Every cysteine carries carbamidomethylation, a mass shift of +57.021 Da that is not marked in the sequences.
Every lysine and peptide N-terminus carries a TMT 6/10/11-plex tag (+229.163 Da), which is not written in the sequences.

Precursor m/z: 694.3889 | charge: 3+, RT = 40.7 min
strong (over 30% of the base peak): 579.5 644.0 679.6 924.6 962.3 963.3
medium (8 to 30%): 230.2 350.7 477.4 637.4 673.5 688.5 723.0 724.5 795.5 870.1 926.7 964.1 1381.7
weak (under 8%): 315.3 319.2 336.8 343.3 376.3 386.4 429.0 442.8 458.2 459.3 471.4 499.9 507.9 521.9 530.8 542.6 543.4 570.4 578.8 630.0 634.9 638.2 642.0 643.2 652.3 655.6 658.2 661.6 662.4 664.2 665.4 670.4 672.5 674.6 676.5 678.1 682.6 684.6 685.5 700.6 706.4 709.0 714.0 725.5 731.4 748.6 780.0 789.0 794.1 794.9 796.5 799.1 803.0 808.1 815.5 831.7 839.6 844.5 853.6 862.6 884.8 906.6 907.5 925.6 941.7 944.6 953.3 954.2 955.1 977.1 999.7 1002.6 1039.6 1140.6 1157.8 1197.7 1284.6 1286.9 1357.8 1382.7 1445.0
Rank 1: LKPSGTDEASCTK
Confidence in the match: firm, 99%
Modified residues: only the fixed ones
Calculated monoisotopic mass: 2080.1443 Da
Error: +0.3 ppm
Explained intensity: 60%
Organism: Homo sapiens
Measured neutral mass: 2080.145 Da
Ions assigned:
315.3 a1
343.3 b1
350.7 b2++
376.3 y1
471.4 b5++
477.4 y2
521.9 b6++
579.5 b7++
637.4 y3
644.0 b8++
679.6 b9++
688.5 p-H2O+++
700.6 b2
714.0 b10-H2O++
723.0 b10++
724.5 y4
725.5 y4 isotope
794.1 b11-H2O++
795.5 y5
796.5 y5 isotope
803.0 b11++
844.5 b12-H2O++
853.6 b12++
870.1 y12++
906.6 y6-H2O
907.5 y6-H2O isotope
924.6 y6
925.6 y6 isotope
1039.6 y7
1140.6 y8
1157.8 b7
1197.7 y9
1286.9 b8
1357.8 b9
1381.7 y11
1382.7 y11 isotope

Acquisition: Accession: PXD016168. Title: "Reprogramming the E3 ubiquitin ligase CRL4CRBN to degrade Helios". This one is from Homo sapiens. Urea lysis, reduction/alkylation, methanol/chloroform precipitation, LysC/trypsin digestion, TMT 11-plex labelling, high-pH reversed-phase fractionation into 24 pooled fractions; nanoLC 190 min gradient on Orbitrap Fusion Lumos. Sample conditions: run type: fraction series; strain: Jurkat; material: cells; health: T-cell acute lymphoblastic leukemia cell line; time: 4 hours; tmt channels: vehicle (DMSO) x3, ALV1 1 µM, ALV2 1 µM; fraction: 19. The peptides come from proteins digested with trypsin. MS2 spectra: CID, acquired on Orbitrap Fusion Lumos. Expect fragment mass errors of up to 0.5 m/z.